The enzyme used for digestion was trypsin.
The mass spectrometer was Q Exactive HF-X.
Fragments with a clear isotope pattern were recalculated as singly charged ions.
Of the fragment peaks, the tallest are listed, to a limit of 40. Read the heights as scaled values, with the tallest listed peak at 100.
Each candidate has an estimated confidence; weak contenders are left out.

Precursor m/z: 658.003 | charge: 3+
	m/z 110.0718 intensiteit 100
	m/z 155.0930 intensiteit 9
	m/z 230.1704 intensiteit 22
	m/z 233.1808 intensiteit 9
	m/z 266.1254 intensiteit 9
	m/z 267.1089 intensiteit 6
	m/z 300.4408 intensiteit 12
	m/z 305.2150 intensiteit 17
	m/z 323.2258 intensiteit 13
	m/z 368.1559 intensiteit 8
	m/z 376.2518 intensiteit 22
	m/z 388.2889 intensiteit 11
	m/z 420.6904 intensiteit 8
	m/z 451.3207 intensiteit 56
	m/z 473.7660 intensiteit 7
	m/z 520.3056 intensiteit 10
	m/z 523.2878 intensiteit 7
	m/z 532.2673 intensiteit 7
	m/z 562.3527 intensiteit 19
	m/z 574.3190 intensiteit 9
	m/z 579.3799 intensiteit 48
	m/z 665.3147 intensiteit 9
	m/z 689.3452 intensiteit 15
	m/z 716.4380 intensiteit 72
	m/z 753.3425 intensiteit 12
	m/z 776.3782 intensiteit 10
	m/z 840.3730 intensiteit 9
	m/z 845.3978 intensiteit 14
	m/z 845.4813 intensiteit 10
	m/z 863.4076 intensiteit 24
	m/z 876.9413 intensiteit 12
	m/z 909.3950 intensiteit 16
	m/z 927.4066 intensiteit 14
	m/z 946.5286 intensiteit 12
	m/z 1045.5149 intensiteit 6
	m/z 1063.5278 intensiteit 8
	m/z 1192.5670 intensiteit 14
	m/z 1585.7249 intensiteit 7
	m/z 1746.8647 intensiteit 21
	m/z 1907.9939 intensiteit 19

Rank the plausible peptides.
(tmtpro)-AM(ox)DDSSVTEHQK(tmtpro)
Assignment confidence: 99%

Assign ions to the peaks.
451.3207,y(1)
579.3799,y(2)
716.4380,y(3)
845.4813,y(4)
946.5286,y(5)
473.7660,y(5)²⁺
376.2518,b(1)
523.2878,b(2)
753.3425,b(4)
840.3730,b(5)
927.4066,b(6)
562.3527,y(2)-NH3
574.3190,b(3)-CH4SO
689.3452,b(4)-CH4SO
776.3782,b(5)-CH4SO
863.4076,b(6)-CH4SO
909.3950,b(6)-H2O
1063.5278,b(8)-CH4SO
1192.5670,b(9)-CH4SO
266.1254,HQ internal
267.1089,EH internal
368.1559,TEH internal
110.0718,Imm-H
305.2150,tag ion